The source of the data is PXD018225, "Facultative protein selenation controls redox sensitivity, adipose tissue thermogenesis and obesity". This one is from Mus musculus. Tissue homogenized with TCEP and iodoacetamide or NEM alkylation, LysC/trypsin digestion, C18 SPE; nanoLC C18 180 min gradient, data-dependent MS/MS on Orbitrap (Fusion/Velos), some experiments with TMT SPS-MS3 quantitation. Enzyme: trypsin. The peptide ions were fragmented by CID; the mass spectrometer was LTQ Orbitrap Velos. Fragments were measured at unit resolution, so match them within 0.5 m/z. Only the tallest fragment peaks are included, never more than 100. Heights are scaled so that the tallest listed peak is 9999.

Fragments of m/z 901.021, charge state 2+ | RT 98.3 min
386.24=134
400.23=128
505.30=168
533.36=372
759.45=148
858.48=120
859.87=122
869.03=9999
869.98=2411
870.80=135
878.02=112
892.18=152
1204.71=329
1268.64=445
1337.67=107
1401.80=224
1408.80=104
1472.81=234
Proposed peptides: {"[TMT6plex]-VGFPEVM[Oxidation]LGILPGAR": "90%"}
Backbone bonds with an ion: 6 of 14
From protein: Peroxisomal bifunctional enzyme (Ehhadh, Q9DBM2)
Organism: Mus musculus
Neutral mass: 1800.027 Da
Annotation:
y12: 1268.64
b3: 533.36
y14: 1472.81
b11: 1401.80
a3: 505.30
b5: 759.45
b2: 386.24
y4: 400.23
b6: 858.48